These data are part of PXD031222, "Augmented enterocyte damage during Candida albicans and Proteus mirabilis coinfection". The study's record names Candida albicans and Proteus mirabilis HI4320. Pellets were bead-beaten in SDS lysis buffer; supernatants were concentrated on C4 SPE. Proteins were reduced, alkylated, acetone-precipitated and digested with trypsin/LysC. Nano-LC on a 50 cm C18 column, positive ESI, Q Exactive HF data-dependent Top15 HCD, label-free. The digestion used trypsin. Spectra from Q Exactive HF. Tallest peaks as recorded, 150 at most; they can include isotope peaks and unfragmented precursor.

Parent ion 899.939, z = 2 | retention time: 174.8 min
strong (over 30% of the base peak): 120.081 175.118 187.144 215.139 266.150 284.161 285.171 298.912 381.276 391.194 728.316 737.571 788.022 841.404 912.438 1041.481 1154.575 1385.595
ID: ISTLDDLEAIMSMGFR - highly likely, 90%
Mods: none | Cleavages seen: 6 of 15 | Species: Proteus mirabilis | Measured neutral mass: 1797.863 Da | Residues whose order the peaks leave open: I1-D6, M11-F15
Fragment annotation:
120.081  immonium F
175.118  y1
187.144  internal TL-CO
215.139  internal TL
284.161  b3-H2O
728.316  y6
841.404  y7
912.438  y8
1041.481  y9
1154.575  y10